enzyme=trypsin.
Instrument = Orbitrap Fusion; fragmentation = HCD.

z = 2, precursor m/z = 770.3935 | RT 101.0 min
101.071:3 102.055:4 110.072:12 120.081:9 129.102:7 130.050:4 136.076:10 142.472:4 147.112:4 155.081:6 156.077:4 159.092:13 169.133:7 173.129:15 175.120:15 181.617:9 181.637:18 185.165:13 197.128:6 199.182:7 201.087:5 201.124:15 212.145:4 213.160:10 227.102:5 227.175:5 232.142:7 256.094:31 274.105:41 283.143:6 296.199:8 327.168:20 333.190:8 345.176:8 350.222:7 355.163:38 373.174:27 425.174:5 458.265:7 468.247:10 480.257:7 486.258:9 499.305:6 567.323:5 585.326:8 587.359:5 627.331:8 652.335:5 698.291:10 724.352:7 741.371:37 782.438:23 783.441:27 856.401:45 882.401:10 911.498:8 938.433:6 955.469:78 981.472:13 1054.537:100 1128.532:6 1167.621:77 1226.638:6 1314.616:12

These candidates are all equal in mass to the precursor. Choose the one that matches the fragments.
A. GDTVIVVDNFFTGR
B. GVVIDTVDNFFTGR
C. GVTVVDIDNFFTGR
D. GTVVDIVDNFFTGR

Candidate A: GDTVIVVDNFFTGR. How many b and y ions does each candidate match? 14 for A, 9 for B, 7 for C and 9 for D.

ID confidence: firm, 99%
Peak annotations:
175.120	y1
232.142	y2
333.190	y3
480.257	y4
627.331	y5
741.371	y6
856.401	y7
955.469	y8
1054.537	y9
1167.621	y10
274.105	b3
373.174	b4
486.258	b5
585.326	b6
724.352	y6-NH3
938.433	y8-NH3
256.094	b3-H2O
355.163	b4-H2O
468.247	b5-H2O
345.176	a4
458.265	a5
173.129	int. TV-CO
185.165	int. VI-CO
201.124	int. TV
213.160	int. VI
120.081	imm(F)